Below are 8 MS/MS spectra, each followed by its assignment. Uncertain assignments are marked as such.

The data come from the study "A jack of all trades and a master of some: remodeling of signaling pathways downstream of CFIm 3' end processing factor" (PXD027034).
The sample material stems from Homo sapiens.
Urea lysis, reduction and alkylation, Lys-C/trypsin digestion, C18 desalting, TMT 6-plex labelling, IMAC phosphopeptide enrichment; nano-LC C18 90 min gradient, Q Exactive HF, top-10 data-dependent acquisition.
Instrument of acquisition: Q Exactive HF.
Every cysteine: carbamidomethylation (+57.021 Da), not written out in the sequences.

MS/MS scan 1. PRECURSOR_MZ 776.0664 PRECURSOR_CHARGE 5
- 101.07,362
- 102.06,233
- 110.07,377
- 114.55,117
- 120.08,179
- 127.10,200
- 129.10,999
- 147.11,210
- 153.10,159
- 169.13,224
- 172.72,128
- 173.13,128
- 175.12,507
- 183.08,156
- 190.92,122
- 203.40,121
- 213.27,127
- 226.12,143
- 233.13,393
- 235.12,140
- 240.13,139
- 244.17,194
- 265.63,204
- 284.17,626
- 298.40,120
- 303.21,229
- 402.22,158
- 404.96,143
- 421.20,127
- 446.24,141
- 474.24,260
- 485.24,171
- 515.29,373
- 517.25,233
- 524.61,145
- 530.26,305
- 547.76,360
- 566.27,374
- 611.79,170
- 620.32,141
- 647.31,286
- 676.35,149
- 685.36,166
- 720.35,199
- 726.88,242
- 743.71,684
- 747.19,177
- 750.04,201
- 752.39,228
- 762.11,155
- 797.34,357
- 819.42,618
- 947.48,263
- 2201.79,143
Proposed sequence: not identified

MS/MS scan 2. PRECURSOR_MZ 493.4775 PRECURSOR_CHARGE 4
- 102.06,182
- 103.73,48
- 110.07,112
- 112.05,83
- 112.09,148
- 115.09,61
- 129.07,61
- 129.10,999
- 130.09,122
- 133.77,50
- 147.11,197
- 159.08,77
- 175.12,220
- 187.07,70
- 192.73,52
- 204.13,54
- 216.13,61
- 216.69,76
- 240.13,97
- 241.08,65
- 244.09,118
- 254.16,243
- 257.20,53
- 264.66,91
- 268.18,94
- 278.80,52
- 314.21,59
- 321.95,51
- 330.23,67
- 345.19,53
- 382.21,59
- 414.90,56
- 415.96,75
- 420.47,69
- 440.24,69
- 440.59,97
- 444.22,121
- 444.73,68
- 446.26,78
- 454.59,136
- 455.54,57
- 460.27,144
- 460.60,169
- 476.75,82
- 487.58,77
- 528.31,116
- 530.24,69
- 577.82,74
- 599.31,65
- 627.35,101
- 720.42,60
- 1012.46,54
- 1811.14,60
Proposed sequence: no confident match

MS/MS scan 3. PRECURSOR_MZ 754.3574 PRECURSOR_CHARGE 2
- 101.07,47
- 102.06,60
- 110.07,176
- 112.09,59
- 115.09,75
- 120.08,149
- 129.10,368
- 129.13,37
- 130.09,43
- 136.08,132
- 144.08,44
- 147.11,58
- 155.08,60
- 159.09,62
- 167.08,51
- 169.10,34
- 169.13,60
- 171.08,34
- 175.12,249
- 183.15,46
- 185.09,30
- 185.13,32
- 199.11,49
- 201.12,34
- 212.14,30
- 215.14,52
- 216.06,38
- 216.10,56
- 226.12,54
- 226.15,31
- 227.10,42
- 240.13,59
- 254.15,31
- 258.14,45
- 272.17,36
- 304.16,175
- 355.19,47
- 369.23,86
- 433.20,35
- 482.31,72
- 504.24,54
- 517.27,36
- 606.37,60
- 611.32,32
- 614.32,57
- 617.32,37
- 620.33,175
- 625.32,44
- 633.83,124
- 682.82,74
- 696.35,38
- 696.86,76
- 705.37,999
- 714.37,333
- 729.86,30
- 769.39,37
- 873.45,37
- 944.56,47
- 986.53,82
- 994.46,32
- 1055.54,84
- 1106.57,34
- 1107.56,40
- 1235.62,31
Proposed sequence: unknown

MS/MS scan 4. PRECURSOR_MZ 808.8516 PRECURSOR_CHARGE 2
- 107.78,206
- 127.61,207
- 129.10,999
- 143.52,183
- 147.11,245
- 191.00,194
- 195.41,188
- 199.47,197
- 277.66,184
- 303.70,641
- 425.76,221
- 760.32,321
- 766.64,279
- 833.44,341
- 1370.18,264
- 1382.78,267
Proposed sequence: unassigned

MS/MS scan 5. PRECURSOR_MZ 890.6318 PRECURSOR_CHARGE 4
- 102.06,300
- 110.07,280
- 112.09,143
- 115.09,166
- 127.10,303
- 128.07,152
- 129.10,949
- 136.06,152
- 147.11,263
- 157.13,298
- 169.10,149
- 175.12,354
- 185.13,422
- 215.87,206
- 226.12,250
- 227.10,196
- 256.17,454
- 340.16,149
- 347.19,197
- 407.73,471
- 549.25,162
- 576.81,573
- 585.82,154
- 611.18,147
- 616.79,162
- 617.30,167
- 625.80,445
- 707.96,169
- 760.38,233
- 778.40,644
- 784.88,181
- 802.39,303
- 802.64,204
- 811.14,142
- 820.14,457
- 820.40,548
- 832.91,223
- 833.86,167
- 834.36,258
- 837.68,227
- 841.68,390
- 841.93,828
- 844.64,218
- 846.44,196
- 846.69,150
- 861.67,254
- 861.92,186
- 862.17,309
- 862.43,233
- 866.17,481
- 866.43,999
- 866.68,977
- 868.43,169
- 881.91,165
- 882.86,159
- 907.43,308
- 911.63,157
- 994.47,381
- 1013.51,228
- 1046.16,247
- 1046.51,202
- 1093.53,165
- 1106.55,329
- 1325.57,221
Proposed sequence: none found

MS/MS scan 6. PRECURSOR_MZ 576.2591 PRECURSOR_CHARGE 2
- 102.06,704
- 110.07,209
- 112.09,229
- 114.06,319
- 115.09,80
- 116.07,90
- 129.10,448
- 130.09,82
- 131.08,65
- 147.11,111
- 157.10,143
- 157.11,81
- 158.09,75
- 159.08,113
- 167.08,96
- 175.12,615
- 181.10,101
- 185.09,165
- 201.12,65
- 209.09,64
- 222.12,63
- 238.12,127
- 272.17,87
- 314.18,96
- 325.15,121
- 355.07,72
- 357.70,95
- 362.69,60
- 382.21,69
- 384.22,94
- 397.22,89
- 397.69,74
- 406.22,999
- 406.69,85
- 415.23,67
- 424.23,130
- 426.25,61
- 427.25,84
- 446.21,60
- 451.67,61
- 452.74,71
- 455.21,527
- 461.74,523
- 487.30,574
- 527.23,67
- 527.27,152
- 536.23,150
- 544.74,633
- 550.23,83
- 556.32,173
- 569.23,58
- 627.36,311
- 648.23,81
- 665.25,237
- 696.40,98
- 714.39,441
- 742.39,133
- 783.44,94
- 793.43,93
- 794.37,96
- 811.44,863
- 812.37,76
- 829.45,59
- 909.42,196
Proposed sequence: none found

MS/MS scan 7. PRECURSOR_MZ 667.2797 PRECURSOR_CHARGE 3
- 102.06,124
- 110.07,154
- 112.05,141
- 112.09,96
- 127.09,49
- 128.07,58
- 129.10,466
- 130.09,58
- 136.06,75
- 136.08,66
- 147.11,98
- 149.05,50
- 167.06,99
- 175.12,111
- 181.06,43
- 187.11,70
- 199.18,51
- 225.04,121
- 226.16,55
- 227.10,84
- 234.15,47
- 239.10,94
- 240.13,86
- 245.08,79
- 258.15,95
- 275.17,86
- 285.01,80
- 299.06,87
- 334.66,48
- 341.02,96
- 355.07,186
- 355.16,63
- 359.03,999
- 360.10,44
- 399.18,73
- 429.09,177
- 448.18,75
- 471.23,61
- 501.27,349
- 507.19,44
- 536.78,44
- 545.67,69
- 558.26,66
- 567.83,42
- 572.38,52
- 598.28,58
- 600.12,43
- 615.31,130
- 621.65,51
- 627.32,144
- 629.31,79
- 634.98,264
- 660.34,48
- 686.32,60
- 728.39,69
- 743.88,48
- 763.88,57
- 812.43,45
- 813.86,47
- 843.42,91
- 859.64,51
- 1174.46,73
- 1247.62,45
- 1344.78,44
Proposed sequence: GRTSS[+79.9663]TNEDEDLNPEQK (confidence 0.30); GRTS[+79.9663]STNEDEDLNPEQK (confidence 0.30); GRT[+79.9663]SSTNEDEDLNPEQK (confidence 0.20); GRTSST[+79.9663]NEDEDLNPEQK (confidence 0.20)
Protein: Transcription factor 12 (TCF12, Q99081)
Location: 555-571
Taxon: Homo sapiens
Assignments (top candidate):
y1-H2O 129.10
y4 501.27
y5 615.31
imm. E 102.06
y1 147.11
imm. R-NH3 112.09
y2-NH3 258.15
y7 843.42
y2 275.17
b11-H3PO4 1174.46
y6 728.39
b5-H3PO4 471.23
b7-H3PO4 686.32
y1-NH3 130.09
y5-NH3 598.28

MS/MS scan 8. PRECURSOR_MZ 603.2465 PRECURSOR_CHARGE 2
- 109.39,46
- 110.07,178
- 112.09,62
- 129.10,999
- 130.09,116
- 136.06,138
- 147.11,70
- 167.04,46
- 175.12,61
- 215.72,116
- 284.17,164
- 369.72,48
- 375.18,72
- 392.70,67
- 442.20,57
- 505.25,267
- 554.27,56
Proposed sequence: not identified